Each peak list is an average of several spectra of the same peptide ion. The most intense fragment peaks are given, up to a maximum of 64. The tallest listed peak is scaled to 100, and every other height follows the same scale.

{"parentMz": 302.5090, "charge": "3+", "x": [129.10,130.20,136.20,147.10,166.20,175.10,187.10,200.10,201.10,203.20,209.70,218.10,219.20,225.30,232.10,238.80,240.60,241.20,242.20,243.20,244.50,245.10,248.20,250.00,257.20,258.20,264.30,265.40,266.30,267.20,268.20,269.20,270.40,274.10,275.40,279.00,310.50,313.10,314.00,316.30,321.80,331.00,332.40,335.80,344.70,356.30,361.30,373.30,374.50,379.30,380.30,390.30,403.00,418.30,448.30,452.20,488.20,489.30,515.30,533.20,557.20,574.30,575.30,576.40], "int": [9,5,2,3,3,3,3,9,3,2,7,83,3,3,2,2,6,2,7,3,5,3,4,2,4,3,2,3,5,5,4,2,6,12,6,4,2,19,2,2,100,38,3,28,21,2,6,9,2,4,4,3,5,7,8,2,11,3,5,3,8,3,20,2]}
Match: KLMDSIAK
Chance of being right: 99%
Calculated monoisotopic mass: 904.5052 Da
Bond coverage: 6 of 7
Species: Escherichia coli
Order taken from the database: K1-L2
Peak labels: {"y1-H2O": 129.10, "y1": 147.10, "y2-H2O": 200.10, "y2": 218.10, "b2": 242.20, "y3-H2O": 313.10, "y3": 331.00, "b6-H2O++": 335.80, "b6++": 344.70, "b3": 373.30, "y4": 418.30, "b4": 488.20, "b4 iso1": 489.30, "b5": 575.30, "b5 iso1": 576.40}

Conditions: The biological source of the sample is Escherichia coli. The spectra were recorded with CID fragmentation. MS2 resolution: low (0.5 m/z tolerance).